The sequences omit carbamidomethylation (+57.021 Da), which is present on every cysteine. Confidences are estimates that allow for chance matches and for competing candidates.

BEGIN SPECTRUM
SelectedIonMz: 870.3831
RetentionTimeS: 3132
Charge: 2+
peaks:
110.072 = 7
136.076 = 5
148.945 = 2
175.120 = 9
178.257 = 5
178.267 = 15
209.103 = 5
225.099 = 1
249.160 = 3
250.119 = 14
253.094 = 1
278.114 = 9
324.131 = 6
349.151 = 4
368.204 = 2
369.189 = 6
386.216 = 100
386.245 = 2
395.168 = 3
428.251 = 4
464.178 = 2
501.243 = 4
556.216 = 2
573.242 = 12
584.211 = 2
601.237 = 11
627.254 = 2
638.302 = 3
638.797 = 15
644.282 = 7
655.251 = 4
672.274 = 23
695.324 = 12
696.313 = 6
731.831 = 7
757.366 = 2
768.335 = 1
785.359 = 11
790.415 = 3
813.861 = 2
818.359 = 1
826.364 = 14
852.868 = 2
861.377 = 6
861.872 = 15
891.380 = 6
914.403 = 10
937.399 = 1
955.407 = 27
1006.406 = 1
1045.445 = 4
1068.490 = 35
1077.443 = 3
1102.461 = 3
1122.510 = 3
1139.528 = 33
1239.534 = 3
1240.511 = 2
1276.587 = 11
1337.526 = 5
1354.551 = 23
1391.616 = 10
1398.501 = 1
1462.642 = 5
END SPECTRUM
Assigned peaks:
* 175.120 = y1 +R
* 386.216 = y3 +PN
* 501.243 = y4 +D
* 638.302 = y5 +H
* 695.324 = y6 +G
* 826.364 = y7 +M
* 955.407 = y8 +E
* 1068.490 = y9 +I
* 1139.528 = y10 +A
* 1276.587 = y11 +H
* 638.797 = y11^2+
* 1391.616 = y12 +D
* 696.313 = y12^2+
* 1462.642 = y13 +A
* 731.831 = y13^2+
* 278.114 = b2 +NY
* 349.151 = b3 +A
* 464.178 = b4 +D
* 601.237 = b5 +H
* 672.274 = b6 +A
* 785.359 = b7 +I
* 914.403 = b8 +E
* 1045.445 = b9 +M
* 1102.461 = b10 +G
* 1239.534 = b11 +H
* 1354.551 = b12 +D
* 368.204 = y3-18
* 369.189 = y3-17
* 937.399 = y8-18
* 1122.510 = y10-17
* 584.211 = b5-17
* 655.251 = b6-17
* 768.335 = b7-17
* 1337.526 = b12-17
* 250.119 = a2
* 573.242 = a5
* 644.282 = a6
* 757.366 = a7
* 861.377 = precursor-18^2+
* 861.872 = precursor-17^2+
* 209.103 = internal-HA
* 225.099 = internal-DH-28
* 253.094 = internal-DH
* 324.131 = internal-ADH
* 395.168 = internal-ADHA
* 110.072 = imm H
* 136.076 = imm Y
Potential peptides:
- NYADHAIEMGHDPNR: confident, 99%
Modifications: none
Cleavages seen: 12 of 14
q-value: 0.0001
Protein's organism: Rhizobium etli
Measured neutral mass: 1738.752 Da
Order not fixed by the main ion series: N1-Y2, P13-N14

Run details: The specimen is from Rhizobium etli CFN 42. Protein cleavage by trypsin. The measurements used LTQ as the mass spectrometer and HCD for fragmentation.